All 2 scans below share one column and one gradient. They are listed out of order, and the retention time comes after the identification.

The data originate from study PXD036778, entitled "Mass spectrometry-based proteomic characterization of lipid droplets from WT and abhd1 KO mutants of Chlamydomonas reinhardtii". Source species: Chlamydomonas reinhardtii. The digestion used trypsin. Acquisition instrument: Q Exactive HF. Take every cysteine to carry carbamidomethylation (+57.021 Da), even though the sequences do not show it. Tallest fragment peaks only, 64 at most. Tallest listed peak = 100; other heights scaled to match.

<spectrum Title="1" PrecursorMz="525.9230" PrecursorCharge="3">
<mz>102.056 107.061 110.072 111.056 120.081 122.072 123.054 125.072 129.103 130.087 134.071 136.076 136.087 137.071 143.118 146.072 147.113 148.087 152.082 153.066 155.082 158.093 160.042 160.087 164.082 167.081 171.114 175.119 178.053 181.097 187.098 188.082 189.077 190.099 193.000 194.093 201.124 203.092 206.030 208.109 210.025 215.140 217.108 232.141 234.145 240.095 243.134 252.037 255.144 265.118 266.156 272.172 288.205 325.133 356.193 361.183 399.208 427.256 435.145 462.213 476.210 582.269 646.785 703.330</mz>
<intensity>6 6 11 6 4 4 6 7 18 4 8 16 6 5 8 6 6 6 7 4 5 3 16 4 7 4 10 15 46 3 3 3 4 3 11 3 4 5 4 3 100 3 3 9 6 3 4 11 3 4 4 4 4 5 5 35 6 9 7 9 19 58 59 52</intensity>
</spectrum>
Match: VALEACTQARN(deam)EGR 0.98
Fragment ions:
  102.056 imm E
  143.118 a2
  158.093 y1-NH3
  171.114 b2
  175.119 y1
  181.097 y3²⁺
  232.141 y2
  361.183 y3
  476.210 y4
  582.269 y10²⁺
  646.785 y11²⁺
  703.330 y12²⁺
Eluted at 28.3 min

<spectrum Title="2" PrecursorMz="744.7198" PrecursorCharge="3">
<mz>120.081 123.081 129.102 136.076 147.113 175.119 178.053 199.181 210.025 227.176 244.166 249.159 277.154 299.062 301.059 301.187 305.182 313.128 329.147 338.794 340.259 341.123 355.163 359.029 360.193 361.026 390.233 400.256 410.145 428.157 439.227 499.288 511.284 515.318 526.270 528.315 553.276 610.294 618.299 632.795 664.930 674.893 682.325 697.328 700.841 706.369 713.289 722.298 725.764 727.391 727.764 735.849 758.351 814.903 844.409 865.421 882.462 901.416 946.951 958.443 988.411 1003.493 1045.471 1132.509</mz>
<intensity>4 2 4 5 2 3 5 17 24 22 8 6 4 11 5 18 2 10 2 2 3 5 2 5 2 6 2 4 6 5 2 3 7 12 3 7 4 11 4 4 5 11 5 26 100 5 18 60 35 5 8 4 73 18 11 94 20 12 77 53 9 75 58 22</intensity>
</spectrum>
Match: LLLYTLN(deam)GGRDEVSGDQVGPK 0.99
Fragment ions:
  129.102 y1-H2O
  136.076 imm Y
  147.113 y1
  199.181 a2
  227.176 b2
  244.166 y2
  249.159 int. LY-CO
  277.154 int. LY
  301.187 y3
  340.259 b3
  400.256 y4
  511.284 y5-NH3
  528.315 y5
  700.841 y14²⁺
  758.351 y15²⁺
  814.903 y16²⁺
  844.409 b16-NH3²⁺
  865.421 y17²⁺
  946.951 y18²⁺
  1003.493 y19²⁺
Eluted at 96.2 min